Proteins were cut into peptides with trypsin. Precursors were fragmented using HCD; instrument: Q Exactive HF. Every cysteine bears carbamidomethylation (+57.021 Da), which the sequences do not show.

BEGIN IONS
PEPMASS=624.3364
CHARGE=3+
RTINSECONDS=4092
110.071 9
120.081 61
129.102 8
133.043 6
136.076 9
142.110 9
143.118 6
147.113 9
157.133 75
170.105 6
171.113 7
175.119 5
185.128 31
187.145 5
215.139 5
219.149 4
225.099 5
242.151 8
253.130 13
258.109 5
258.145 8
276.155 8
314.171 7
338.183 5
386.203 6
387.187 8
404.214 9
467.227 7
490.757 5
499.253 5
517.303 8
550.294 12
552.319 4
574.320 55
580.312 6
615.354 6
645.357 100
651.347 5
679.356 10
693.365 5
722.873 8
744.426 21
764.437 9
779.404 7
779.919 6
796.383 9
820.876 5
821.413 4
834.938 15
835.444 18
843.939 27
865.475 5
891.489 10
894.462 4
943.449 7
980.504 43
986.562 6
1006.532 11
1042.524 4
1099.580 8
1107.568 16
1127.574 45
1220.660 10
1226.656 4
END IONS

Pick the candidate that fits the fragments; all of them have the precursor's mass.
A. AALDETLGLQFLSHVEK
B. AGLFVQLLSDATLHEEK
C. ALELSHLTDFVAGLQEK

C fits best. Matches among the b and y ions: 2 for A, 3 for B and 21 for C.

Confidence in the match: 0.99
Assignments:
- 147.113: y(1)
- 276.155: y(2)
- 404.214: y(3)
- 517.303: y(4)
- 574.320: y(5)
- 645.357: y(6)
- 744.426: y(7)
- 891.489: y(8)
- 1107.568: y(10)
- 1220.660: y(11)
- 679.356: y(12)(2+)
- 722.873: y(13)(2+)
- 843.939: y(15)(2+)
- 185.128: b(2)
- 314.171: b(3)
- 651.347: b(6)
- 764.437: b(7)
- 865.475: b(8)
- 980.504: b(9)
- 490.757: b(9)(2+)
- 1127.574: b(10)
- 129.102: y(1)-18
- 258.145: y(2)-18
- 386.203: y(3)-18
- 387.187: y(3)-17
- 834.938: y(15)-18(2+)
- 157.133: a(2)
- 1099.580: a(10)
- 143.118: VA-28 internal
- 171.113: VA internal
- 187.145: LT-28 internal
- 215.139: LT internal
- 225.099: SH internal
- 242.151: LQ internal
- 258.109: QE internal
- 338.183: LSH internal
- 467.227: ELSH internal
- 110.071: imm H
- 120.081: imm F
- 835.444: y(15)-18(2+) 13C